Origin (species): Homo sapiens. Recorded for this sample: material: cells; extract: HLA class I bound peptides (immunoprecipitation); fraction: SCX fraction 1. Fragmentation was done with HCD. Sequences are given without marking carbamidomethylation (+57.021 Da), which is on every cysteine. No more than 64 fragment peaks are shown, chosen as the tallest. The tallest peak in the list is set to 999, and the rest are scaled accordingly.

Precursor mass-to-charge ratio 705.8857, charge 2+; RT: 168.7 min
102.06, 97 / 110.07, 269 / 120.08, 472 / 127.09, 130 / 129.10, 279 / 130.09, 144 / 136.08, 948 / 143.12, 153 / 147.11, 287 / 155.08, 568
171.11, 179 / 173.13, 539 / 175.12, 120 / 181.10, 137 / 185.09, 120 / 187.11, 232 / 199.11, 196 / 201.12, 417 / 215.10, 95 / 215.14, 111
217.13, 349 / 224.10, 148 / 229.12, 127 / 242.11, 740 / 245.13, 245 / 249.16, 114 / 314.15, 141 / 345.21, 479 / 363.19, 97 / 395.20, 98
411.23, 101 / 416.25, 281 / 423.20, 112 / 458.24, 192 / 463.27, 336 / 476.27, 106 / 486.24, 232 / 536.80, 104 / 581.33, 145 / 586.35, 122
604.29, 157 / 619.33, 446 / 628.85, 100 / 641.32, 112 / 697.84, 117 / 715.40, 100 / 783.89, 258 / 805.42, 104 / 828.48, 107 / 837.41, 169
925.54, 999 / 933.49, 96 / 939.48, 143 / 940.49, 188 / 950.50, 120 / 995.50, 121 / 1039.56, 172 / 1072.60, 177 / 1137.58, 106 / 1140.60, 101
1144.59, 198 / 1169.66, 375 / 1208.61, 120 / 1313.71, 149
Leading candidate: PGSPFPLEAVAPTK
How sure: near certain
Mods: none; Elemental formula: C66H103N15O19; Theoretical neutral mass: 1409.7555 Da; Precursor error: +1.0 ppm; Observed mass: 1409.757 Da
Ions assigned: 102.06 imm(E) | 120.08 imm(F) | 127.09 a2 | 129.10 y1-H2O | 130.09 y1-NH3 | 143.12 int(AV-CO) | 147.11 y1 | 155.08 b2 | 171.11 int(AV) | 181.10 int(PT-H2O) | 185.09 int(SP) | 199.11 int(PT) | 217.13 int(PF-CO) | 224.10 b3-H2O | 242.11 b3 | 245.13 int(PF) | 345.21 y3 | 411.23 int(PLEA) | 416.25 y4 | 458.24 a5 | 463.27 y9 2+ | 486.24 b5 | 536.80 y10 2+ | 581.33 int(PLEAVA) | 586.35 y6 | 628.85 y12 2+ | 715.40 y7 | 828.48 y8 | 925.54 y9 | 995.50 b10 | 1072.60 y10 | 1169.66 y11 | 1313.71 y13